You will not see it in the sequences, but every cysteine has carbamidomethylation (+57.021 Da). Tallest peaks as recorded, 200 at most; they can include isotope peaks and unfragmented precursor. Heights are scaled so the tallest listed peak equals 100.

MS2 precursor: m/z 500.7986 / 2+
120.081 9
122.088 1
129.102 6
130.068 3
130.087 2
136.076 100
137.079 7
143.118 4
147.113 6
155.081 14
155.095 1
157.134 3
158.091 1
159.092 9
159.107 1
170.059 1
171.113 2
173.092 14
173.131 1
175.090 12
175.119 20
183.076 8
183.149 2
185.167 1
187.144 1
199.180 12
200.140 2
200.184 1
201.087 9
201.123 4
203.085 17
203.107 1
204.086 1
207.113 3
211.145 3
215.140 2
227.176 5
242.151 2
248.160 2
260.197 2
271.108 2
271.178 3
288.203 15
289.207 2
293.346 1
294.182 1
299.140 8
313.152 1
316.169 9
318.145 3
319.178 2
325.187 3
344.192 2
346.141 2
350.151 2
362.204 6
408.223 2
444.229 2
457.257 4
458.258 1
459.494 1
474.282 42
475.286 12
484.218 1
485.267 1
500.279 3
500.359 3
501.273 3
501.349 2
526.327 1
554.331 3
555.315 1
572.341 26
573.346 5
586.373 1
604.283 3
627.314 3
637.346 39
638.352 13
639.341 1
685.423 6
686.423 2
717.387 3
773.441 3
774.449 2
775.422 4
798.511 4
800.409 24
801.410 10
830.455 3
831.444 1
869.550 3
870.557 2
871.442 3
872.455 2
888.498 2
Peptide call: MALLPLNTK, 50%; else MAILPLNTK, 50%
Leucine and isoleucine cannot be told apart here.
Assigned peaks (best match):
y1-18 129.102
y1-17 130.087
y1 147.113
a2 175.090
b2 203.085
b2 iso1 204.086
y2 248.160
b3 316.169
y3-18 344.192
y3 362.204
y5-18 554.331
y5-17 555.315
y5 572.341
y5 iso1 573.346
y6 685.423
y6 iso1 686.423
y7 798.511
y8 869.550
y8 iso1 870.557
Likely also present: EAYYWLR, charge 2, m/z 500.75; its peaks: y1 175.119, b2 201.087, y2 288.203, y3 474.282, y4 637.346, y5 800.409, y6 871.442

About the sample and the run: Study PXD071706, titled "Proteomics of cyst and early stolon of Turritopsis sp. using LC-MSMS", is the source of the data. Cysts and early stolons lysed, reduced/alkylated, proteolytically digested and cleaned up; label-free LC-MS/MS on an Orbitrap instrument; data processed in Proteome Discoverer. Conditions of this sample: organism: Turritopsis sp; material: cyst; treatment: mechanical injury. Cleaved with trypsin. MS/MS on LTQ Orbitrap, fragmentation by HCD.